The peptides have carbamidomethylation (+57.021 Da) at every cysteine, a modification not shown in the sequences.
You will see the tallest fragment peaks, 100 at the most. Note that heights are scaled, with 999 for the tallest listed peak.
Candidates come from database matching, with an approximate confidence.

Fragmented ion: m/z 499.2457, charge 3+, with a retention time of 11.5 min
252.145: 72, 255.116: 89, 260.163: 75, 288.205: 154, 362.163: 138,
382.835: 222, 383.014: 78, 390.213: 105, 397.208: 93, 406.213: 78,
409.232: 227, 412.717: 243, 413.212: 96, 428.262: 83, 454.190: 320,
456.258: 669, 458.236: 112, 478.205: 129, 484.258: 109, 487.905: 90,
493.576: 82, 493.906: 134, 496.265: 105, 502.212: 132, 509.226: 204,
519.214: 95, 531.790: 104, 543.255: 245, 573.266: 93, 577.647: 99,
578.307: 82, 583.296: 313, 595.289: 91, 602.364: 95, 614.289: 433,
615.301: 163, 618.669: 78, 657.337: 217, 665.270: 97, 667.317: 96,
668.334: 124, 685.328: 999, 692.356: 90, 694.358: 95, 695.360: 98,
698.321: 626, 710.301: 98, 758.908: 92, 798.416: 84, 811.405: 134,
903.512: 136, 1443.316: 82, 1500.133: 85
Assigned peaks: y3 +PHR 409.232; y4 +S 496.265; y5 +S 583.296; y6 +D 698.321; y7 +L 811.405; y7^2+ 406.213; b5 543.255; b6 +A 614.289; b7 +A 685.328; b8 +L 798.416; y7-H2O^2+ 397.208; b7-H2O 667.317; a7 657.337; precursor-NH3^3+ 493.576; precursor-NH3^3+ M+1 493.906
Match: RGDVDAALDSSPHR
Match confidence: 0.99
Modifications: none
Precursor mass error: -1.5 ppm
Intensity explained: 44%
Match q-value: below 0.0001
Protein match: xanthine dehydrogenase (MXAN_3143, Q1D7M7)
Residues: 640-653
Protein's organism: Myxococcus xanthus

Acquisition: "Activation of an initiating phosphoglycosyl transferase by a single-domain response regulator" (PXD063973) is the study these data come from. Sample: Myxococcus xanthus DK 1622. Cells grown exponentially in 1% CTT broth; whole-cell SLS lysis, trypsin digest and DIA, or biotin labelling, streptavidin pull-down and on-bead digest with DDA; nanoLC C18, Orbitrap Exploris 480, HCD. The proteins had been digested by trypsin. Spectra were recorded on Orbitrap Exploris 480 using HCD fragmentation.